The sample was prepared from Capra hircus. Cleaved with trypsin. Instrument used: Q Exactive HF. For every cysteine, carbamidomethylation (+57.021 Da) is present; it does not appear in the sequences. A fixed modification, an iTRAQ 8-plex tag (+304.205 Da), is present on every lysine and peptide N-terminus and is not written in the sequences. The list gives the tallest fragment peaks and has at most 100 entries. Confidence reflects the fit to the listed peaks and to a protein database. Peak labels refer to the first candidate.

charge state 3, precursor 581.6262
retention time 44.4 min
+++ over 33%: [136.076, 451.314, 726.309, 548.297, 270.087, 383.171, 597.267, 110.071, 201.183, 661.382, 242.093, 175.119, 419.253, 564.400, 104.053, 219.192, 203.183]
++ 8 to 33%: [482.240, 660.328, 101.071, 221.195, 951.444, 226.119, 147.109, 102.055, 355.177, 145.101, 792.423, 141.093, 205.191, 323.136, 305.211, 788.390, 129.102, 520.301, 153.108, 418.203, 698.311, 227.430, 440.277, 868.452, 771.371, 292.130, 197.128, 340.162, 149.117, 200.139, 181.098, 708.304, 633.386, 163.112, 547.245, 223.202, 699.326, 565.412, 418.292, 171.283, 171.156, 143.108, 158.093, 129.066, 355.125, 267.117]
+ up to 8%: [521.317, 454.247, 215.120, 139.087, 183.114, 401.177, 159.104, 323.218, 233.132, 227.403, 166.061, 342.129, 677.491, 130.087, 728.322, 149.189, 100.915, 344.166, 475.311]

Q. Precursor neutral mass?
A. 1741.857 Da, i.e. (m/z − 1.00728) × 3.

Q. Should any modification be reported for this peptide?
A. Nope.

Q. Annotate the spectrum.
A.
175.119: y1
418.203: y3
547.245: y4
660.328: y5
788.390: y6
951.444: y7
419.253: b1
548.297: b2
661.382: b3
792.423: b4
158.093: y1-NH3
401.177: y3-NH3
771.371: y6-NH3
520.301: a2
633.386: a3
101.071: Imm-Q
102.055: Imm-E
104.053: Imm-M
136.076: Imm-Y
305.211: whole tag

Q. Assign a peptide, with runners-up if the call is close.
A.
- NELMYQLEQDR, 99%

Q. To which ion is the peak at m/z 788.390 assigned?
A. The signal at m/z 788.390 corresponds to y6, namely the last 6 residues (QLEQDR), charge 1+.

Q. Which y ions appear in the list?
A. y1, y3, y4, y5, y6 and y7.

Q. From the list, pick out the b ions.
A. b1, b2, b3 and b4.